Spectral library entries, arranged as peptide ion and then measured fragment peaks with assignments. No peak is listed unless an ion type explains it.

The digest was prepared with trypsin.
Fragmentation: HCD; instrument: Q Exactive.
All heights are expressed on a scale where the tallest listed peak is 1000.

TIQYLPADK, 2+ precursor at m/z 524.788
74.06 [43] <a1>
84.04 [107] <imm(Q-NH3)>
84.08 [54] <imm(K-NH3)>
86.10 [261] <imm(L/I)>
101.07 [341] <imm(Q)>
129.10 [113] <y1-H2O>
130.09 [33] <y1-NH3>
136.08 [428] <imm(Y)>
147.11 [68] <y1>
187.14 [1000] <a2>
197.13 [57] <b2-H2O>
214.15 [73] <int. IQ-CO>
215.14 [207] <b2>
242.15 [83] <int. IQ>
249.16 [16] <int. YL-CO>
277.15 [16] <int. YL>
284.12 [73] <int. PAD>
333.18 [42] <y3>
343.20 [54] <b3>
408.72 [71] <y7-H2O++>
412.22 [34] <y4-H2O>
430.23 [395] <y4>
706.38 [65] <y6>
816.42 [21] <y7-H2O>
817.41 [69] <y7-NH3>
834.43 [60] <y7>
Probability correct: 85%
Other possibilities: TIQLYPADK (10%); TIQYLPDAK (5%)

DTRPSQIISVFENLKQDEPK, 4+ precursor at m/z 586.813
173.13 [69] <int. IS-CO>
187.11 [164] <y3++>
189.09 [62] <a2>
199.18 [248] <int. II-CO>
201.12 [121] <int. IS>
217.08 [59] <b2>
226.15 [101] <y2-H2O>
227.18 [203] <int. II>
228.13 [74] <int. NL>
244.17 [614] <y2>
249.12 [102] <int. FE-CO>
277.12 [135] <int. FE>
334.16 [163] <b6-H2O++>
343.17 [97] <b6++>
355.20 [182] <y3-H2O>
373.18 [133] <b3>
391.16 [105] <int. FEN>
399.71 [77] <b7++>
486.26 [62] <y8++>
488.24 [62] <y4>
539.26 [83] <b5-H2O>
550.78 [72] <y9++>
557.27 [84] <b5>
616.29 [121] <y5>
624.32 [418] <y10++>
657.33 [181] <a6>
673.85 [144] <y11++>
685.33 [1000] <b6>
717.37 [514] <y12++>
744.39 [178] <y6>
770.42 [382] <a7>
773.91 [154] <y13++>
780.40 [78] <b7-H2O>
781.39 [62] <b7-NH3>
798.41 [708] <b7>
857.47 [88] <y7>
971.52 [176] <y8>
1100.56 [144] <y9>
1247.63 [191] <y10>
Probability correct: 99%

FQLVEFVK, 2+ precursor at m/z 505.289
72.08 [94] <imm(V)>
84.04 [27] <imm(E-H2O)>
84.08 [62] <imm(K-NH3)>
86.10 [159] <imm(L/I)>
101.07 [12] <imm(Q)>
102.06 [24] <imm(E)>
120.08 [1000] <imm(F)>
129.10 [104] <y1-H2O>
130.09 [53] <y1-NH3>
147.11 [109] <y1>
185.16 [41] <int. LV-CO>
213.16 [57] <int. LV>
219.15 [16] <int. FV-CO>
229.12 [38] <int. VE>
246.18 [60] <y2>
247.14 [11] <int. FV>
248.14 [11] <a2>
249.12 [14] <int. EF-CO>
259.11 [64] <b2-NH3>
276.13 [164] <b2>
277.12 [28] <int. EF>
324.19 [21] <int. LVE-H2O>
342.20 [61] <int. LVE>
376.19 [49] <int. VEF>
389.22 [13] <b3>
393.25 [61] <y3>
422.75 [39] <y7-H2O++>
489.27 [40] <int. LVEF>
522.29 [54] <y4>
621.36 [54] <y5>
734.44 [119] <y6>
845.47 [40] <y7-NH3>
862.50 [12] <y7>
Probability correct: 99%

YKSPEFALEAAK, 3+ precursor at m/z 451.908
102.06 [153] <imm(E)>
120.08 [1000] <imm(F)>
129.10 [746] <y1-H2O>
130.09 [150] <y1-NH3>
136.08 [769] <imm(Y)>
147.11 [273] <y1>
157.10 [58] <int. SP-CO>
157.13 [118] <int. AL-CO>
185.09 [80] <int. SP>
185.13 [69] <int. AL>
191.12 [41] <int. FA-CO>
200.14 [68] <y2-H2O>
201.12 [175] <y2-NH3>
215.14 [55] <int. LE-CO>
218.15 [168] <y2>
219.11 [53] <int. FA>
227.10 [89] <int. PE>
243.13 [82] <int. LE>
289.19 [227] <y3>
292.16 [79] <b2>
296.12 [39] <int. SPE-H2O>
314.13 [86] <int. SPE>
314.17 [91] <int. ALE>
385.21 [39] <int. ALEA>
400.22 [90] <y4-H2O>
418.23 [189] <y4>
531.31 [257] <y5>
602.35 [181] <y6>
605.29 [70] <b5>
749.42 [59] <y7>
Probability correct: 99%